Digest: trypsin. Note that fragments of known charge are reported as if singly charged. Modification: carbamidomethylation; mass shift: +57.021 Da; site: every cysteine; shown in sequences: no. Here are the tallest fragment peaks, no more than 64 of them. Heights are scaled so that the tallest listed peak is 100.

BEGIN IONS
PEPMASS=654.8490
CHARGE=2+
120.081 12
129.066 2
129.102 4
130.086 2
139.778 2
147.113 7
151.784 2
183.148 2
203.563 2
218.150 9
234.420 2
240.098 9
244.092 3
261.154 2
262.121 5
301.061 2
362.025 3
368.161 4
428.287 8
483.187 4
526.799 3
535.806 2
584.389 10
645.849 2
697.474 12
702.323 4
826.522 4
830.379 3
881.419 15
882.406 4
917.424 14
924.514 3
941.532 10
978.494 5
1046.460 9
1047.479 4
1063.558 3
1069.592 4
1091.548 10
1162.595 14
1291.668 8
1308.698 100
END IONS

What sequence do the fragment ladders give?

The precursor has m/z 654.8490 and charge 2+, which gives a neutral mass of 1307.683 Da.

Here is the y series, read from the C-terminus and starting from water plus a proton (19.018):
y1 147.113: +128.095 = K
y2 218.150: +71.037 = A
y4 428.287: +210.137 = maybe L/I + P; order not shown
y5 584.389: +156.102 = R
y6 697.474: +113.085 = L/I
y7 826.522: +129.048 = E
y8 941.532: +115.010 = D
y9 1069.592: +128.060 = Q
Taking the last y ion from MH+ leaves 239.10 = unidentified residues

The b series is read from the N-terminus and starts from a proton (1.007):
b(n) 240.098: +239.091 = unidentified residues
b(n) 368.161: +128.063 = Q
b(n) 483.187: +115.026 = D
b(n) 881.419: +398.232 = unidentified residues
b(n) 1091.548: +210.129 = maybe L/I + P; order not shown
b(n) 1162.595: +71.047 = A
How far from the last b ion to MH+ minus water? 128.09 = K

What the steps support is [239.091]QDELR[210.129]AK; they leave the rest open. Mass does not tell L from I, so L stands for either.

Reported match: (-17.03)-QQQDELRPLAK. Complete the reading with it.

Gap 239.091 -> (-17.03)-QQ (239.091)
Gap 210.129 -> PL (210.137)
The peptide's calculated mass is 1307.683 Da.

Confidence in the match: near certain, 99%
Explained peaks:
ion	m/z
y1-H2O	129.102
y1-NH3	130.086
y1	147.113
y2	218.150
b2	240.098
b3	368.161
y4	428.287
b4	483.187
y9-NH3^2	526.799
y5	584.389
parent-H2O^2	645.849
y6	697.474
y7	826.522
b7	881.419
y8-NH3	924.514
y8	941.532
a9	1063.558
y9	1069.592
b9	1091.548
b10	1162.595
parent	1308.698